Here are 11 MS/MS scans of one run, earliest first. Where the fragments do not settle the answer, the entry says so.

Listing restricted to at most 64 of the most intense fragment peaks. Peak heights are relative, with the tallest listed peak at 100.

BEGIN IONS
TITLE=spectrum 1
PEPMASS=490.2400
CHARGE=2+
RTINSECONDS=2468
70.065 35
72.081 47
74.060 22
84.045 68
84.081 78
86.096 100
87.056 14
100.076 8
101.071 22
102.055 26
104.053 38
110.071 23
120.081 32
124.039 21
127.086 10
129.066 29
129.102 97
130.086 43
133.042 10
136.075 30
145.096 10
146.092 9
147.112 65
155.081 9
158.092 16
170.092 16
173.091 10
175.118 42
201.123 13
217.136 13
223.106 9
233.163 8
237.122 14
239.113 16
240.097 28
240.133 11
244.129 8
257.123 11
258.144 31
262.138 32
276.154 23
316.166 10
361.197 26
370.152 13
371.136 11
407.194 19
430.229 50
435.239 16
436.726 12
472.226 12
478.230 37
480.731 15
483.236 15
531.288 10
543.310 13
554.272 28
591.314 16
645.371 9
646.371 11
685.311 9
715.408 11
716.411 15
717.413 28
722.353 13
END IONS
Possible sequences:
1. QQMIAMEK picked at isotope +1 (99%)
Calculated mass: 977.4674 Da
Order not shown by the fragments: none
Fragment ions:
mz,ion
84.045,imm(E-18)
84.081,imm(K-17)
86.096,imm(L/I)
101.071,a1
102.055,imm(E)
104.053,imm(M)
129.102,y1-18
130.086,y1-17
147.112,y1
239.113,b2-18
240.097,b2-17
257.123,b2
258.144,y2-18
276.154,y2
316.166,internal-MIA
370.152,b3-18
371.136,b3-17
407.194,y3
478.230,y4
480.731,precursor-18(2+)
483.236,b4-18
554.272,b5-18
591.314,y5
685.311,b6-18
722.353,y6

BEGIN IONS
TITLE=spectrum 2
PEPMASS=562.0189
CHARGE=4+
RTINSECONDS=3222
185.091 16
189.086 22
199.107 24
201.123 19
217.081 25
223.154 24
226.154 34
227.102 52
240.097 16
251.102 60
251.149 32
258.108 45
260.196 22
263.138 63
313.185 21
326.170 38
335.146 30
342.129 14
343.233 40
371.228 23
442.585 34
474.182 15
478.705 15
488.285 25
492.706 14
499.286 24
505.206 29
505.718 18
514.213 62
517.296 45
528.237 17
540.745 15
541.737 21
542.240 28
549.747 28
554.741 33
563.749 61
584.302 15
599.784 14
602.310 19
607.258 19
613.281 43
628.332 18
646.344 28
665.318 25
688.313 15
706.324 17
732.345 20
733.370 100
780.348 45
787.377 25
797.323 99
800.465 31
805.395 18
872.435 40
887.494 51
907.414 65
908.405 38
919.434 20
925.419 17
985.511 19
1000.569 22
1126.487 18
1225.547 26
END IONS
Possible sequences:
1. AADYSGSHHTVVIC(+71.04)SEEQLK (40%)
2. something unlisted (60%)
Fragment ions:
mz,ion
240.097,b3-18
258.108,b3
260.196,y2
371.228,y3-17
474.182,internal-SEEQ
499.286,y4-18
505.206,b10-18(2+)
514.213,b10(2+)
517.296,y4
554.741,b11-18(2+)
563.749,b11(2+)
613.281,b12(2+)
628.332,y5-18
646.344,y5
733.370,y6
907.414,y7
1126.487,b11
1225.547,b12

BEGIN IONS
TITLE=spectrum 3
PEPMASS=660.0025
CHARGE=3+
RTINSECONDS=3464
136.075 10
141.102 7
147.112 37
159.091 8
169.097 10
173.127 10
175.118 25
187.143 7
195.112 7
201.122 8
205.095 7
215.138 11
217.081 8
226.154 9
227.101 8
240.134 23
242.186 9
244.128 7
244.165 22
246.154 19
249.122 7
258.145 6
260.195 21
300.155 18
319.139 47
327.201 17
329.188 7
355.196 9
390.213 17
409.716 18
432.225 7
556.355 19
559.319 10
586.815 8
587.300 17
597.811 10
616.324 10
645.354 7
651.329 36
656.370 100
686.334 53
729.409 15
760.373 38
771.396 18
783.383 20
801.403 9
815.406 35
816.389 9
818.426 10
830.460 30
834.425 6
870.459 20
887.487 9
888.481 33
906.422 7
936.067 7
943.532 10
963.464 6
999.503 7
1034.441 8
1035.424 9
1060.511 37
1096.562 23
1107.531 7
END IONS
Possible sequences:
1. KLESMNEDSITIDKEPK picked at isotope +1 (98%)
Calculated mass: 1975.9772 Da
Order not shown by the fragments: K1-L2, E3-S4, M5-S9, D13-E15
Fragment ions:
mz,ion
147.112,y1
226.154,y2-18
242.186,b2
244.165,y2
300.155,y5-17(2+)
355.196,y3-18
616.324,y5
686.334,y12-17(2+)
729.409,y6
760.373,y13(2+)
830.460,y7
943.532,y8
1034.441,b9

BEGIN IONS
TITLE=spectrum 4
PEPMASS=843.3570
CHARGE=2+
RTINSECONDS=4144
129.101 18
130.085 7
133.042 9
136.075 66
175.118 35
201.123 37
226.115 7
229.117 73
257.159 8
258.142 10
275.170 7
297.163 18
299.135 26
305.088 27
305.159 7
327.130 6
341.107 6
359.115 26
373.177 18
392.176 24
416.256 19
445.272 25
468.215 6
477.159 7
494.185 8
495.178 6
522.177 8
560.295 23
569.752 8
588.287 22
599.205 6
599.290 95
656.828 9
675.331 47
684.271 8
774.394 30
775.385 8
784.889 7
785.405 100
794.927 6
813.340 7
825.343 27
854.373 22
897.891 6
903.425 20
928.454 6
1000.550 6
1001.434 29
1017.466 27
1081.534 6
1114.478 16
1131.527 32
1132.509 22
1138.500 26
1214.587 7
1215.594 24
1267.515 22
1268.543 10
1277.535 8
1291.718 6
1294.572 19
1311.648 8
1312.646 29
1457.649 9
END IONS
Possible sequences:
1. SGC(+57.02)IEHFC(+57.02)YDIQR picked at isotope +1 (90%)
Calculated mass: 1683.7134 Da
Order not shown by the fragments: S1-C3, I4-E5, C8-D10, I11-Q12
Fragment ions:
mz,ion
133.042,imm(C(cam))
136.075,imm(Y)
175.118,y1
305.088,b3
416.256,y3
569.752,y8(2+)
684.271,b6
854.373,y6
1001.434,y7
1138.500,y8

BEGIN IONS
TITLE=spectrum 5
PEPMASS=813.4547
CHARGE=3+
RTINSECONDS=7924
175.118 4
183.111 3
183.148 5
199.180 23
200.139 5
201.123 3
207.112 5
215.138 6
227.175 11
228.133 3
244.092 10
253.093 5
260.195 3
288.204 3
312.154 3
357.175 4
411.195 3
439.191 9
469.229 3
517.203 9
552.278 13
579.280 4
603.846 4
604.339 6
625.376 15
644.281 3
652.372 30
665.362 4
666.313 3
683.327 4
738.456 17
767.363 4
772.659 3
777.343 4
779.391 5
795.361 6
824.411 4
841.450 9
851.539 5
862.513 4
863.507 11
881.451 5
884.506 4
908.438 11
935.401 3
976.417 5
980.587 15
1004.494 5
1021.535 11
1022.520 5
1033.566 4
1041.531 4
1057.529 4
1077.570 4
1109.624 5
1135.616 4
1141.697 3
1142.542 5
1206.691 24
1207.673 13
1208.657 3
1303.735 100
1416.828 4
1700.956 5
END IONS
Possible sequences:
1. LLENLSVDHLPPEEIITHVLR picked at isotope +1 (95%)
2. LLEN(+0.98)LSVDHLPPEEIITHVLR (5%)
Calculated mass: 2436.3377 Da
Order not shown by the fragments: E3-S6, V7-H9, T17-V19
Fragment ions (first sequence):
mz,ion
175.118,y1
183.111,internal-LS-18
199.180,a2
200.139,internal-NL-28
201.123,internal-LS
215.138,internal-IT
227.175,b2
228.133,internal-NL
244.092,internal-EN
253.093,internal-DH
288.204,y2
357.175,internal-LEN
439.191,internal-SVDH
469.229,internal-PEEI
603.846,y10(2+)
625.376,y5
652.372,y11(2+)
738.456,y6
841.450,b15-18(2+)
851.539,y7
884.506,y15(2+)
980.587,y8
1004.494,b9-17
1021.535,b9
1109.624,y9
1206.691,y10
1303.735,y11
1416.828,y12

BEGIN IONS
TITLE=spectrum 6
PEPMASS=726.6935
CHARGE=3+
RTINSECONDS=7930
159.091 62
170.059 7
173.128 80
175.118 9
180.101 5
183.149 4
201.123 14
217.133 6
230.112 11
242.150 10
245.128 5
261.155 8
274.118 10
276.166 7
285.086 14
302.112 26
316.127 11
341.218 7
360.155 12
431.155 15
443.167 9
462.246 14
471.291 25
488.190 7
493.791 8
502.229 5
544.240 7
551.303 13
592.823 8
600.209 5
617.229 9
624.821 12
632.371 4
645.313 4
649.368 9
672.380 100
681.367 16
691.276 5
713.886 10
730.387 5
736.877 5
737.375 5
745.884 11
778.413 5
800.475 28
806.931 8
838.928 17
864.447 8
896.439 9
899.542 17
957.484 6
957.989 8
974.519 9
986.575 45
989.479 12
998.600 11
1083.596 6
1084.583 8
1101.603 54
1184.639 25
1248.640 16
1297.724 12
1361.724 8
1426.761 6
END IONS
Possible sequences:
1. TQLPFDYYSSPFC(+57.02)VPIGGK picked at isotope +2 (45%)
2. something unlisted (55%)
Fragment ions:
mz,ion
230.112,b2
261.155,y3
471.291,y5
730.387,y7
957.484,y9-17
974.519,y9

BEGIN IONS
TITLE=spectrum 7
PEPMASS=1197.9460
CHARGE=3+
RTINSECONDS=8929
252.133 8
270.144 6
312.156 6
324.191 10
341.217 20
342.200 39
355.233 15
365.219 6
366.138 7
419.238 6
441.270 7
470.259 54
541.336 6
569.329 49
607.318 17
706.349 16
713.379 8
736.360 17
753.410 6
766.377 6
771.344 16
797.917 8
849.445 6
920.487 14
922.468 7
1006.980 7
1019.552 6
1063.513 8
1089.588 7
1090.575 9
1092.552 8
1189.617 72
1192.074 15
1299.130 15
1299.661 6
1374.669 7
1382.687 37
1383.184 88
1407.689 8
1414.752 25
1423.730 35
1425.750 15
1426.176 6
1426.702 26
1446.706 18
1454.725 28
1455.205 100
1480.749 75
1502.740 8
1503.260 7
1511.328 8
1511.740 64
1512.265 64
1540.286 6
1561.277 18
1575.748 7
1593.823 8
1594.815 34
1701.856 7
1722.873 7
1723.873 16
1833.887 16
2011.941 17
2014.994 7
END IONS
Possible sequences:
1. DLLQVIGSPATLEQ(+0.98)IC(+57.02)EEIGPHPTAAIESTPFR picked at isotope +1 (90%)
Calculated mass: 3589.7974 Da
Order not shown by the fragments: D1-L3, P9-A10, T11-L12, E13-I15, C16-E17, P21-H22, T24-A25, S29-T30, P31-R33
Fragment ions:
mz,ion
252.133,y4-17(2+)
270.144,internal-PAT
324.191,b3-18
341.217,internal-LQV
342.200,b3
355.233,internal-LLQ
419.238,y3
470.259,b4
541.336,a5
569.329,b5
607.318,y5
736.360,y6
849.445,y7
920.487,y8
1092.552,y10
1189.617,y11
1192.074,y21(2+)
1299.130,y23(2+)
1374.669,y25-17(2+)
1383.184,y25(2+)
1423.730,y13
1426.702,y26(2+)
1446.706,y27-17(2+)
1455.205,y27(2+)
1480.749,y14
1502.740,y28-18(2+)
1511.740,y28(2+)
1561.277,y29(2+)
1593.823,y15
1594.815,y15 isotope
1722.873,y16
1723.873,y16 isotope
1833.887,y17-18
2011.941,y18

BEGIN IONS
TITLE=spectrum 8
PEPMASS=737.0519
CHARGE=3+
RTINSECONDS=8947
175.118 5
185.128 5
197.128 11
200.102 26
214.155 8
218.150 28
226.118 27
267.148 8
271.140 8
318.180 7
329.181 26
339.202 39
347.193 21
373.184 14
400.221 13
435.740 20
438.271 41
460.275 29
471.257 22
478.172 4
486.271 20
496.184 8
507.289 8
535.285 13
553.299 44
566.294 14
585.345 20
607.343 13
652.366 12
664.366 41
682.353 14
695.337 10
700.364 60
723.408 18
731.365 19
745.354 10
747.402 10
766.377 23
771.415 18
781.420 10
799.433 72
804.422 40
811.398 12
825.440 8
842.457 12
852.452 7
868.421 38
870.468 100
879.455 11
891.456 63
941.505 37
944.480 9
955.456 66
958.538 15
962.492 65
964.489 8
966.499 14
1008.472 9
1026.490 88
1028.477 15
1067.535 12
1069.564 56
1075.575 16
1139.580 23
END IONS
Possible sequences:
1. FPQLVDVAAQIASGM(+15.99)GFLEAK picked at isotope +1 (95%)
Calculated mass: 2207.1296 Da
Order not shown by the fragments: F1-Q3, A20-K21
Fragment ions:
mz,ion
185.128,internal-IA
200.102,internal-AQ
218.150,y2
226.118,internal-PQ
271.140,internal-AAQ
318.180,internal-GFL
329.181,y3-18
339.202,internal-PQL
347.193,y3
373.184,b3
400.221,internal-QIAS
438.271,internal-PQLV
460.275,y4
486.271,b4
553.299,internal-PQLVD
585.345,b5
607.343,y5
652.366,internal-PQLVDV
664.366,y6
682.353,b6-18
700.364,b6
747.402,y7-64
781.420,b7-18
799.433,b7
804.422,y8-64
811.398,y7
852.452,b8-18
868.421,y8
870.468,b8
891.456,y9-64
941.505,b9
955.456,y9
962.492,y10-64
1008.472,y10-18
1026.490,y10
1069.564,b10
1075.575,y11-64
1139.580,y11

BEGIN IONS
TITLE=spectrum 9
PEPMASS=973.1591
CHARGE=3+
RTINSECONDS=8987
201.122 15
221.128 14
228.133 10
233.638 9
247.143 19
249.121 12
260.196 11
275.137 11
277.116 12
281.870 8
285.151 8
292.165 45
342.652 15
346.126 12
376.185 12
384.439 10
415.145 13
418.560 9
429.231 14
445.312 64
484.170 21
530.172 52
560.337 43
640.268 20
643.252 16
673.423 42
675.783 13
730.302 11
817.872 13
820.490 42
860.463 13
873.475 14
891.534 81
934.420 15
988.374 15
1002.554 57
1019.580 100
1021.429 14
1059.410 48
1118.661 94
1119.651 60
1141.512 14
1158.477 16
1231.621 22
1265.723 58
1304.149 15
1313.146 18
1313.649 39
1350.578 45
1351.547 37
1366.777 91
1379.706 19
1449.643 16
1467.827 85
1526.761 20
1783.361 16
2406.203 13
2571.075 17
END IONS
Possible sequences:
1. YKPDSDDLSEEAVTTFVQAFLDGKLK picked at isotope +1 (99%)
Calculated mass: 2915.4440 Da
Order not shown by the fragments: Y1-K2, P3-L8, G23-K24, L25-K26
Fragment ions:
mz,ion
201.122,internal-LS
221.128,internal-TF-28
228.133,internal-VQ
247.143,internal-FV
249.121,internal-TF
260.196,y2
275.137,b2-17
292.165,b2
346.126,internal-SEE
376.185,internal-FLD
415.145,internal-PDSD
445.312,y4
530.172,internal-PDSDD
560.337,y5
640.268,b11(2+)
643.252,internal-PDSDDL
673.423,y6
675.783,b12(2+)
817.872,b15-17(2+)
820.490,y7
891.534,y8
934.420,b8
1002.554,y9-17
1019.580,y9
1021.429,b9
1118.661,y10
1265.723,y11
1304.149,y24-18(2+)
1313.146,y24(2+)
1313.649,y24(2+) isotope
1350.578,b12
1366.777,y12
1449.643,b13
1467.827,y13

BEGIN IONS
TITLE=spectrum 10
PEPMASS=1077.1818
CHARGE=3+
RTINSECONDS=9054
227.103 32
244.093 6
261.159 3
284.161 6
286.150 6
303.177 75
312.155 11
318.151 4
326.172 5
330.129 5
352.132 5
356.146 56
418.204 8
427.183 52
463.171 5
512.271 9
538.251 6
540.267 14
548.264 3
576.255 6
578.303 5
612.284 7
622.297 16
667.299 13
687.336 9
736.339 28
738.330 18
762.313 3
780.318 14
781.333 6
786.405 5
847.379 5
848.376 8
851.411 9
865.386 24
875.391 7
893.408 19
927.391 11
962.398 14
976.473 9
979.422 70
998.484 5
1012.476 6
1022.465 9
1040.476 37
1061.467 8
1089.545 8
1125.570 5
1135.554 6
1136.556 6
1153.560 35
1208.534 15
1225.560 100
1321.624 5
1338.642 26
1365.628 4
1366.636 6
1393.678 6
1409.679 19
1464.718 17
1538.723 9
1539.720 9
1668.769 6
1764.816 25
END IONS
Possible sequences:
1. IADEFGM(+15.99)LFLPDVPEEAIFVNENGFDQR picked at isotope +1 (99%)
Calculated mass: 3227.5121 Da
Order not shown by the fragments: I1-M7, P11-D12, P14-E15, F19-V20, G24-F25, Q27-R28
Fragment ions:
mz,ion
227.103,internal-PE
244.093,internal-NE
261.159,internal-LF
286.150,y2-17
303.177,y2
312.155,internal-PDV
326.172,internal-LPD
330.129,internal-EEA
352.132,internal-FGM(+15.99)
356.146,internal-PEE
418.204,y3
427.183,internal-PEEA
538.251,internal-PDVPE
540.267,internal-PEEAI
622.297,y5
687.336,internal-PEEAIF
736.339,y6
762.313,b7-18
780.318,b7
865.386,y7
875.391,b8-18
893.408,b8
962.398,y8-17
976.473,b9-64
979.422,y8
1012.476,a9
1022.465,b9-18
1040.476,b9
1061.467,y9-17
1125.570,a10
1135.554,b10-18
1136.556,b10-18 isotope
1153.560,b10
1208.534,y10-17
1225.560,y10
1321.624,y11-17
1338.642,y11
1365.628,b12
1366.636,b12 isotope
1409.679,y12
1464.718,b13
1538.723,y13
1539.720,y13 isotope
1764.816,y15

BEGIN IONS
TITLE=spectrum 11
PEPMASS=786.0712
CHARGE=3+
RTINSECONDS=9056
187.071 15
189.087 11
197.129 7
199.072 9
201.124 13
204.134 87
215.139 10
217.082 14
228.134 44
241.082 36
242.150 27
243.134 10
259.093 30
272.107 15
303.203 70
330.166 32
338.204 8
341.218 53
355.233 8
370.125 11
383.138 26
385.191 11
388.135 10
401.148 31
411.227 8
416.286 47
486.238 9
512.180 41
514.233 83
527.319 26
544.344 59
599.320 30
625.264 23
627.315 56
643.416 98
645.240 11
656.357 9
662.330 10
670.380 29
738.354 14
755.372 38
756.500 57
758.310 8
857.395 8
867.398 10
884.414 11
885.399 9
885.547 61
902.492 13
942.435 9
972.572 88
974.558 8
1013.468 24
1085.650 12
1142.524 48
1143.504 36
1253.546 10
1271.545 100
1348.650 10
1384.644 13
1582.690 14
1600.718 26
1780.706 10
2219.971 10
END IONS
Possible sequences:
1. C(+39.99)KEILQEEEELSEIVQLVGK (75%)
2. something unlisted (25%)
Fragment ions:
mz,ion
189.087,internal-SE-28
199.072,internal-SE-18
201.124,internal-LS
204.134,y2
215.139,internal-EI-28
217.082,internal-SE
228.134,internal-VQ
241.082,internal-EE-18
242.150,internal-LQ
243.134,internal-EI
259.093,internal-EE
272.107,b2
303.203,y3
330.166,internal-ELS
341.218,internal-IVQ
355.233,internal-ILQ
370.125,internal-EEE-18
383.138,b3-18
388.135,internal-EEE
401.148,b3
416.286,y4
486.238,a4
514.233,b4
527.319,y5-17
544.344,y5
599.320,a5
627.315,b5
643.416,y6
738.354,b6-17
755.372,b6
756.500,y7
857.395,b14(2+)
867.398,b7-17
884.414,b7
885.547,y8
972.572,y9
1013.468,b8
1085.650,y10
1253.546,b10-18
1271.545,b10
1384.644,b11
1582.690,b13-18
1600.718,b13

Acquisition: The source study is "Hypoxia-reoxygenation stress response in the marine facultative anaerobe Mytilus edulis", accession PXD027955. The sample is from Mytilus edulis. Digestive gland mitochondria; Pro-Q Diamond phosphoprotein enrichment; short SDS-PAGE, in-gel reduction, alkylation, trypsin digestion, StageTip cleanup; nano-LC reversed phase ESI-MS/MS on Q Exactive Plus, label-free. Sample conditions: material: digestive gland mitochondria; extract: phosphoprotein enrichment; treatment: hypoxia-reoxygenation (10 min anoxia, 15 min reoxygenation). Digestion enzyme: trypsin.